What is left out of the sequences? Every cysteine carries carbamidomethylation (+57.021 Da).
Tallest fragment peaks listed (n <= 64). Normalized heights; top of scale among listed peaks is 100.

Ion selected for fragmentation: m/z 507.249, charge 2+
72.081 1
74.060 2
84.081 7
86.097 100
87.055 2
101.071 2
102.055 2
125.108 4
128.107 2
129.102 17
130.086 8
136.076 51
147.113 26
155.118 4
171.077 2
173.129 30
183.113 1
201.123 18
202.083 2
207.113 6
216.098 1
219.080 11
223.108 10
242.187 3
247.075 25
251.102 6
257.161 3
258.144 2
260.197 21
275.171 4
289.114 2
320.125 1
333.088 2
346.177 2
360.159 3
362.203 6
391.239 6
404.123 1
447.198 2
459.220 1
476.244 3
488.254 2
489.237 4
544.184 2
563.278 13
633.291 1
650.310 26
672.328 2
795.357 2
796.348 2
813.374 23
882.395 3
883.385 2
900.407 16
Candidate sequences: {"LSYSSNSQK": "99%"}
PTMs: none
Formula: C42H68N12O17
Theoretical neutral mass: 1012.4825 Da
Explained intensity: 78%
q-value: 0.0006
Precursor neutral mass: 1012.483 Da
Assigned peaks:
- y1, 147.113
- y2, 275.171
- y3, 362.203
- y4, 476.244
- y5, 563.278
- y6, 650.310
- y7, 813.374
- y8, 900.407
- b2, 201.123
- y1-H2O, 129.102
- y1-NH3, 130.086
- y2-H2O, 257.161
- y2-NH3, 258.144
- y4-NH3, 459.220
- y7-H2O, 795.357
- y7-NH3, 796.348
- y8-H2O, 882.395
- y8-NH3, 883.385
- b2-H2O, 183.113
- b3-H2O, 346.177
- a2, 173.129
- int SN, 202.083
- int SQ, 216.098
- int SY-CO, 223.108
- int SY, 251.102
- int SSN, 289.114
- immonium K-NH3, 84.081
- immonium L/I, 86.097
- immonium N, 87.055
- immonium Q, 101.071
- immonium Y, 136.076

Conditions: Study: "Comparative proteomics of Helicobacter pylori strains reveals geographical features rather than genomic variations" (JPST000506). The sample: organism: Helicobacter pylori. The digesting enzyme was trypsin.